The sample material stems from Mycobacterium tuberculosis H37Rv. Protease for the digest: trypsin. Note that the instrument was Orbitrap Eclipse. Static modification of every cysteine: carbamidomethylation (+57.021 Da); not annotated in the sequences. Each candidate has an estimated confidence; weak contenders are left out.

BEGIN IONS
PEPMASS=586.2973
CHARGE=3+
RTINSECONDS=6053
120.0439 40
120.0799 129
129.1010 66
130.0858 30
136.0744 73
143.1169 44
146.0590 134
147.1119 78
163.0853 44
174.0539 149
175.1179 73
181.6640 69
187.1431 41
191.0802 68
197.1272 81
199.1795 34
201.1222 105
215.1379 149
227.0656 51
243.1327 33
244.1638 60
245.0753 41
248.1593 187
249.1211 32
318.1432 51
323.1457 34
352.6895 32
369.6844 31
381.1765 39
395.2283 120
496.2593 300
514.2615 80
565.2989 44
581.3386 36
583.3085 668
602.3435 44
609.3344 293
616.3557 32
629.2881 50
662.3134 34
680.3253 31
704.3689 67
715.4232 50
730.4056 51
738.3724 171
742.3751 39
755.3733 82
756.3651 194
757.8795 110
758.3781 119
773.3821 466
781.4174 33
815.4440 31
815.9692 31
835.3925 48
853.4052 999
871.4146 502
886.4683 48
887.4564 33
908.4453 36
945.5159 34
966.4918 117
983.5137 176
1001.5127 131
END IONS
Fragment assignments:
b7-H2O	853.4052
y5	583.3085
b7	871.4146
y6	773.3821
b4-H2O	496.2593
b5-H2O	609.3344
y6-NH3	756.3651
y2	248.1593
b6-H2O	738.3724
a2	215.1379
F immonium	120.0799
y3	395.2283
y12^2 isotope	758.3781
b8-H2O	966.4918
y12^2	757.8795
b12^2	755.3733
b4	514.2615
y1	147.1119
y1-H2O	129.1010
int. ED-H2O	227.0656
y7	886.4683
y5-H2O	565.2989
int. ED	245.0753
b2	243.1327
b4-NH3^2	249.1211
y1-NH3	130.0858
Ranking:
  ELDRLEDIW[+3.9949]STFTK | 90%
Molecular formula: C78H121N19O27 | Mass error: +1.2 ppm | Matched intensity: 70% | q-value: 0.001 | Taxon: Mycobacterium tuberculosis | Measured neutral mass: 1755.870 Da